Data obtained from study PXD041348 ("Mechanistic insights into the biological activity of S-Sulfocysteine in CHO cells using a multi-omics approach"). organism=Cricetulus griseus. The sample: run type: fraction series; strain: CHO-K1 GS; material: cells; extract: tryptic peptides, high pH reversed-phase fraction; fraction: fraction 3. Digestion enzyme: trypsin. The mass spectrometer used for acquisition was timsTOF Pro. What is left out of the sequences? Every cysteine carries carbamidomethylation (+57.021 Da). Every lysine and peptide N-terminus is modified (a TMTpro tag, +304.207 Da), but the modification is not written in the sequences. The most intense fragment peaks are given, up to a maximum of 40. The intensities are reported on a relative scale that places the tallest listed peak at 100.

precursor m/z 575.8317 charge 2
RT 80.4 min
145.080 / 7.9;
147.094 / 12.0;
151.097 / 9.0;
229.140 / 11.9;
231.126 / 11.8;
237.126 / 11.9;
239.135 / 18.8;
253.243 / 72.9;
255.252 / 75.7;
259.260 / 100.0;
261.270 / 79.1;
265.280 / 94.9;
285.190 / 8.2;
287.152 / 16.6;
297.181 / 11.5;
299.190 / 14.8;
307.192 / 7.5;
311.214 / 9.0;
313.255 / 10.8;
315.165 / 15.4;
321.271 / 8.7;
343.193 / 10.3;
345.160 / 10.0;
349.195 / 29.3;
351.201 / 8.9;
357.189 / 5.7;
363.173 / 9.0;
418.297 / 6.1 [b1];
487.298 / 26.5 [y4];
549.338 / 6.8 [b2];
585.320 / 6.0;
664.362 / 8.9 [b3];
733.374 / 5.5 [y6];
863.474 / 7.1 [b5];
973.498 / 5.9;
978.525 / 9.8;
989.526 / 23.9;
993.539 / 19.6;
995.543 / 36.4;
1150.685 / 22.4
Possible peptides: {"IMDQAIR": 0.90}
Modified residues: only the fixed ones
Calculated monoisotopic mass: 1149.6501 Da
Matched intensity: 7%
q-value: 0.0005
Observed mass: 1149.649 Da